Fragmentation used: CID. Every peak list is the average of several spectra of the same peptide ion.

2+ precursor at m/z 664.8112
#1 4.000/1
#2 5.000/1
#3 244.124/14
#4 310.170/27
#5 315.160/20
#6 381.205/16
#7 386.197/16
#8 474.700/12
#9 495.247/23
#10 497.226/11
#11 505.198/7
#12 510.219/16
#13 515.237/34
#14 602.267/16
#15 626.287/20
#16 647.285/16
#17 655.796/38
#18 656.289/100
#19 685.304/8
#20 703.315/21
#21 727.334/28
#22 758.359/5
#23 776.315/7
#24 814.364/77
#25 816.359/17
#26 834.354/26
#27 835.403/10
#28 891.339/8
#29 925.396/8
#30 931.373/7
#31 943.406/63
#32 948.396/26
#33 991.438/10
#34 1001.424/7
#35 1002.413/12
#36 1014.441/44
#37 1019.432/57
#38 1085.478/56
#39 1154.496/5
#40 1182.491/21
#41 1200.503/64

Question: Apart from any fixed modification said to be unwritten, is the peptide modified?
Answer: No modification to report.

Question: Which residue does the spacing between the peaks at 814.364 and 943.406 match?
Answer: The distance between the peaks is 129.042, which fits the residue mass of glutamate (E), 129.043.

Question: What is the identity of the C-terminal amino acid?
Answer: Lysine, written K.

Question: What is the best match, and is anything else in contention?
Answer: KDAAESTMNAYK
Confidence in the match: 99%

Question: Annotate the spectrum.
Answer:
y2 310.170
y3 381.205
y4 495.247
y5 626.287
y6 727.334
y7 814.364
y8 943.406
y9 1014.441
y10 1085.478
y11 1200.503
b2 244.124
b3 315.160
b4 386.197
b5 515.237
b6 602.267
b7 703.315
b8 834.354
b9 948.396
b9++ 474.700
b10 1019.432
b10++ 510.219
b11 1182.491
y8-H2O 925.396
b5-H2O 497.226
b7-H2O 685.304
b9-NH3 931.373
b10-H2O 1001.424
b10-NH3 1002.413
a10 991.438
a11 1154.496
prec-H2O++ 655.796
prec-NH3++ 656.289

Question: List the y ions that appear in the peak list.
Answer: y2, y3, y4, y5, y6, y7, y8, y9, y10 and y11.

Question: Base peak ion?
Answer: At m/z 656.289 the ion is prec-NH3++, which denotes the whole peptide after loss of ammonia.

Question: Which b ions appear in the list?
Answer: b2, b3, b4, b5, b6, b7, b8, b9, b10 and b11.